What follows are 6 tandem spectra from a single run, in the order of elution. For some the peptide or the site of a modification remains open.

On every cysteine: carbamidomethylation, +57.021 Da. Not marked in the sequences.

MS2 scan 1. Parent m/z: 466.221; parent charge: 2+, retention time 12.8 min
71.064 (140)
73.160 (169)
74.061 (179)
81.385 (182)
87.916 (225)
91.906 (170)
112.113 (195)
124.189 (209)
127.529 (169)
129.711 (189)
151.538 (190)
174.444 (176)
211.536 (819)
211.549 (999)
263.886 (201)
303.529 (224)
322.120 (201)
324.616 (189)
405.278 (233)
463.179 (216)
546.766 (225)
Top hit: not identified

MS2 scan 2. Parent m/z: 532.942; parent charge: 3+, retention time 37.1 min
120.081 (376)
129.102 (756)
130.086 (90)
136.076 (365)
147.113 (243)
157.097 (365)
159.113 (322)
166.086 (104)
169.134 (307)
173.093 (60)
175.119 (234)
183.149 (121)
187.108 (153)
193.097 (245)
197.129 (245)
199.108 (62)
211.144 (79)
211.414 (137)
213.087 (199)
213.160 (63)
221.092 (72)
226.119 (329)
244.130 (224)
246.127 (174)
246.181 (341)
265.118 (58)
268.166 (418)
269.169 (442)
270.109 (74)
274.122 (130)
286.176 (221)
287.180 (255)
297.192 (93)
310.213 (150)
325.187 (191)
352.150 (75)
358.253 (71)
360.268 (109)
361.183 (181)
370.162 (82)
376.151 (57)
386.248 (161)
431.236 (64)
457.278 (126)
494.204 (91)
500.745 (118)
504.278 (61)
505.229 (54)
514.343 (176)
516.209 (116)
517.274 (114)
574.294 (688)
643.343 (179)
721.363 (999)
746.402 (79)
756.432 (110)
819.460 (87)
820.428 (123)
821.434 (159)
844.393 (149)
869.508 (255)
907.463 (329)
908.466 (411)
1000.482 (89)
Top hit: CLIPLPDQNDGARK - 0.25
Peaks accounted for: 147.113 y1 +K | 1000.482 y9 | 500.745 y9 2+ | 274.122 b2 +CL | 129.102 y1-H2O | 130.086 y1-NH3 | 246.127 a2

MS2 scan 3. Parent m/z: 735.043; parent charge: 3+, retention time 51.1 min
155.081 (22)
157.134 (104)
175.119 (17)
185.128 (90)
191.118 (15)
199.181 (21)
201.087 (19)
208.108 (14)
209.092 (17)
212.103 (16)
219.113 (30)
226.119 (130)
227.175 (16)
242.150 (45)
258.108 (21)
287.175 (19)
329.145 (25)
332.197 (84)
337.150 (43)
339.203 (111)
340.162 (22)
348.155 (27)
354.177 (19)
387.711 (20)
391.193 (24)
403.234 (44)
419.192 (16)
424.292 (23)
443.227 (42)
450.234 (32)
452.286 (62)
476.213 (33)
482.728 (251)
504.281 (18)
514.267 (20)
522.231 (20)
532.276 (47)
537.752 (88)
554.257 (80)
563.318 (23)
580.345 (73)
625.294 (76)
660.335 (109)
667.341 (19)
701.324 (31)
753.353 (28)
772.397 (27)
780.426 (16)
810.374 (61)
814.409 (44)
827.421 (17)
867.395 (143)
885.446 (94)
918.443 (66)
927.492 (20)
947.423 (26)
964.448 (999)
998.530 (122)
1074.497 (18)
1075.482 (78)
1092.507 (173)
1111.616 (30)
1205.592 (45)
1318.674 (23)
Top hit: ENEATLRLALSAETANWWK - 0.60
Peaks accounted for: 1092.507 y9 | 1205.592 y10 +L | 814.409 b7 | 927.492 b8 +L | 998.530 b9 +A | 1111.616 b10 +L | 1074.497 y9-H2O | 1075.482 y9-NH3 | 537.752 y9-H2O 2+

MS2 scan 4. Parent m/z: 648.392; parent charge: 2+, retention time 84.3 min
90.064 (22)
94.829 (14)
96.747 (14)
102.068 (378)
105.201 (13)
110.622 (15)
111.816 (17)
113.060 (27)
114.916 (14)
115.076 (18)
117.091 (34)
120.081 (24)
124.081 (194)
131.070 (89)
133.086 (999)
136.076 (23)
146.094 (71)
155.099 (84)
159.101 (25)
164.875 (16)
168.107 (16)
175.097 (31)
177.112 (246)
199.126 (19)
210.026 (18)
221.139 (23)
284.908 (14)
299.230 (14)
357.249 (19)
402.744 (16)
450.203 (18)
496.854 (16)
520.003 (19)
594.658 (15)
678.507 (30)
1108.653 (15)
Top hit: unknown

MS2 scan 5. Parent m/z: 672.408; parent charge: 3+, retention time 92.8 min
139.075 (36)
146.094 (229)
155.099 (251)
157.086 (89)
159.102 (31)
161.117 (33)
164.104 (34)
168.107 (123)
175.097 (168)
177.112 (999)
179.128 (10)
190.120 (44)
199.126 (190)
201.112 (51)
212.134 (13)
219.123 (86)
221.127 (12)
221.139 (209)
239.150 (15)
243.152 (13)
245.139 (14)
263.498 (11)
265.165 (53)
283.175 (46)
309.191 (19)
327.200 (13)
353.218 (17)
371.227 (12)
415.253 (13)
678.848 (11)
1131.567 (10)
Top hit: no confident match

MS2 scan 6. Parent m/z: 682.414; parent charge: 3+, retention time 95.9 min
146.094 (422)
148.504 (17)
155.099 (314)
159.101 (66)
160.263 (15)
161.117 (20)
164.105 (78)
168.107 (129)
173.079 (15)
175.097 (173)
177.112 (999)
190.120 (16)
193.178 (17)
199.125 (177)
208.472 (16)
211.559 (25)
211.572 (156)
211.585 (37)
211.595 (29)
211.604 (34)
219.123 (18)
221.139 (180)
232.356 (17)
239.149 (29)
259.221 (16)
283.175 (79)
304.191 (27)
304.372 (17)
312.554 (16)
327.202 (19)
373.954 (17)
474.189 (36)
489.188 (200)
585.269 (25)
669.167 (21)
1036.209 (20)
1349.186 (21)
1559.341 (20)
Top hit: no peptide assigned

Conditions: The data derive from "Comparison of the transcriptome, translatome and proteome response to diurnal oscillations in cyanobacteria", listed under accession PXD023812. Sample source (organism): Synechocystis sp. PCC 6803 substr. GT-I. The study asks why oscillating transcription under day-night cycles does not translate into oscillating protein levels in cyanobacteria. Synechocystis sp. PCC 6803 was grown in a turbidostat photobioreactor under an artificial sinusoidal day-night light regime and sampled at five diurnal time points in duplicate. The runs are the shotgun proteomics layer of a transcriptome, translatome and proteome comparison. The sample: strain: PCC 6803 substrain GT-I; material: cells; medium: BG-11; setting: turbidostat photobioreactor, artificial day-night light regime, 7% CO2. Digest: trypsin. MS/MS on Q Exactive HF, fragmentation by HCD.